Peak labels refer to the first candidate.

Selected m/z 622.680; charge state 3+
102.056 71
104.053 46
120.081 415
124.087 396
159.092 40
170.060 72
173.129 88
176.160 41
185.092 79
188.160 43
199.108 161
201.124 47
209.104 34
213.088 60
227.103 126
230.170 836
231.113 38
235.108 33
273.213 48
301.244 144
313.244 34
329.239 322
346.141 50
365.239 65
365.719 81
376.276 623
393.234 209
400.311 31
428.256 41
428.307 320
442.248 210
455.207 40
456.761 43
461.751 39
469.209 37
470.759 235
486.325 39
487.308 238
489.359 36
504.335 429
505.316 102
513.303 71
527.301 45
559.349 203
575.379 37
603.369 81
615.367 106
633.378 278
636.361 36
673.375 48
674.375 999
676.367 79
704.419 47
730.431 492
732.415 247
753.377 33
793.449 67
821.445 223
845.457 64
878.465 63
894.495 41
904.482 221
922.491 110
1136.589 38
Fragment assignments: {"y1 +K(tmt)": 376.28, "y2 +Q": 504.34, "y3 +E": 633.38, "y4 +P": 730.43, "y4^2+": 365.72, "y5 +D": 845.46, "b1 +(tmt)-V": 329.24, "b2 +V": 428.31, "b3 +M": 559.35, "b4 +D": 674.38, "b5 +F": 821.45, "b6 +T": 922.49, "b8 +VD": 1136.59, "y2-18": 486.33, "y2-17": 487.31, "y3-18": 615.37, "b6-18": 904.48, "a1": 301.24, "a2": 400.31, "a5": 793.45, "a6": 894.50, "TV-28 internal": 173.13, "DP-28 internal": 185.09, "PE-28 internal": 199.11, "TV internal": 201.12, "DP internal": 213.09, "PE internal": 227.10, "VMD internal": 346.14, "imm. E": 102.06, "imm. M": 104.05, "imm. F": 120.08, "cleaved tag": 230.17}
Candidate: (tmt)-VVMDFTVDPEQK(tmt) 90%
Modifications: a TMT 6/10/11-plex tag on the N-terminus and a TMT 6/10/11-plex tag on K12
Matched intensity: 73%
Backbone bonds with an ion: 11 of 11
Source protein: Small ribosomal subunit protein mS39 (Ptcd3, Q14C51)
Order not fixed by the main ion series: none

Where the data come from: The sample was obtained from Mus musculus. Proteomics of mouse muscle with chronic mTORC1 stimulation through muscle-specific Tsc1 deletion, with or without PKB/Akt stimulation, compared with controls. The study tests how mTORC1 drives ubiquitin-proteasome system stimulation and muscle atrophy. Recorded for this sample: material: skeletal muscle. The digest was prepared with trypsin. Instrument used: Q Exactive HF.